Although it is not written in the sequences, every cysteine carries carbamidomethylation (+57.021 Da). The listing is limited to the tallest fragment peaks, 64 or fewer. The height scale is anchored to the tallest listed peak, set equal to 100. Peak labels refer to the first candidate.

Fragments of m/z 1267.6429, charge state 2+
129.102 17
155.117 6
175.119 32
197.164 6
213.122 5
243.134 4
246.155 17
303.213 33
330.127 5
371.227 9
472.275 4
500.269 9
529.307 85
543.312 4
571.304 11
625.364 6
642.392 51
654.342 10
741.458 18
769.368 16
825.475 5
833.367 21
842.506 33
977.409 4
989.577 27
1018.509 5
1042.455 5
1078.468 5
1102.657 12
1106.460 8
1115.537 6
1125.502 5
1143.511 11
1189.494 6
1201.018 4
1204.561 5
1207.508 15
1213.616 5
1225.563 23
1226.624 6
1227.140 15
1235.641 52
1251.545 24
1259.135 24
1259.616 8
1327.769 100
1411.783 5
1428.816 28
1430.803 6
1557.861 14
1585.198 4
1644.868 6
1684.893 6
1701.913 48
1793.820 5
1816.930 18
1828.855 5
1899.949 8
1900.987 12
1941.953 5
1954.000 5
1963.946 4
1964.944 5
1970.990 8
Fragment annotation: 175.119 y1, 303.213 y2, 529.307 y4, 642.392 y5, 741.458 y6, 842.506 y7, 989.577 y8, 1102.657 y9, 1327.769 y11, 1428.816 y12, 1557.861 y13, 1701.913 y15, 1816.930 y16, 371.227 b3, 500.269 b4, 571.304 b5, 833.367 b7, 1106.460 b10, 1207.508 b11, 1793.820 b16, 625.364 y5-NH3, 825.475 y7-NH3, 1411.783 y12-NH3, 1684.893 y15-NH3, 654.342 b6-CH4SO, 769.368 b7-CH4SO, 1143.511 b11-CH4SO, 1189.494 b11-H2O, 472.275 a4, 543.312 a5, 1078.468 a10, 1235.641 parent-CH4SO 2+, 1259.135 parent-NH3 2+, 243.134 int. IE, 330.127 int. EEA
Leading candidate: KIEEAM(ox)DGSETPQLFTVLPEKR
Certainty: near certain
Mods: oxidation on M6
Elemental formula: C110H180N28O38S
Precursor error: -0.9 ppm
Bonds covered: 16 of 21
Source protein: Splicing factor 3B subunit 2 (SF3B2, Q13435)
Protein positions: 770-791
Precursor neutral mass: 2533.271 Da
Stretches of unproven order: K1-E3, G8-S9, P12-Q13, P19-E20

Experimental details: Organism of origin: Homo sapiens. Experimental condition: clinical group: histologically normal; time: fetal; material: testis; extract: basic reversed-phase peptide fractionation; method: basic reversed-phase fractionation, LTQ Orbitrap Elite; fraction: 07. The proteins were cleaved with trypsin. Fragmentation was done with HCD.